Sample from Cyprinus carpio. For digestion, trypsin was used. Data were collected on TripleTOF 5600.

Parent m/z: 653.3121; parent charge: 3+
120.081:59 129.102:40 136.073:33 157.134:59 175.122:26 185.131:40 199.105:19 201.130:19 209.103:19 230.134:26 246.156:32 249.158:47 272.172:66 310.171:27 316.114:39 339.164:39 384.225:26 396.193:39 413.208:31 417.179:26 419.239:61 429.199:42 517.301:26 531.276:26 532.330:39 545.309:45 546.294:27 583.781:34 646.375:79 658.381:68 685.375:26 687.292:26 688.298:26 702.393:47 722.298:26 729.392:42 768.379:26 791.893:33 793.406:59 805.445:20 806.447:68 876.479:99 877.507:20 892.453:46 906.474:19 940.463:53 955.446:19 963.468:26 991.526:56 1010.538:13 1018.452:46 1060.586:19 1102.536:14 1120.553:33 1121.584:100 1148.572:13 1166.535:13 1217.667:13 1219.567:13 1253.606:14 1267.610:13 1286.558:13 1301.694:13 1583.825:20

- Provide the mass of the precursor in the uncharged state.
  Neutral mass: 1956.914 Da; formula: (m/z − 1.00728) × 3.

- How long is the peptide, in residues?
  It contains 16 residues.

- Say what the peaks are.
  120.081: imm. F, 136.073: imm. Y, 175.122: y1, 272.172: y2, 339.164: b3-NH3, 396.193: b4-NH3, 413.208: b4, 419.239: y3, 532.330: y4, 583.781: y9^2+, 646.375: y5, 688.298: b6-NH3, 793.406: y6, 876.479: y7-CH4SO, 940.463: y7, 1018.452: b9, 1148.572: y9-H2O, 1253.606: y10

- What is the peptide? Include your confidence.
  QVQGYESPEFM[+15.9949]NLFPR
P(correct): 99%

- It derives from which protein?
  Macrophage-capping protein (A0A9R1SLV9), residues 130 to 145 (other genes whose proteins hold it: 8).

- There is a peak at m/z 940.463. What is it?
  At m/z 940.463 the ion is y7, which denotes the last 7 residues (FMNLFPR), charge 1+.

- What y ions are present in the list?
  y1, y2, y3, y4, y5, y6, y7, y9 and y10.

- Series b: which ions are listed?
  b4 and b9.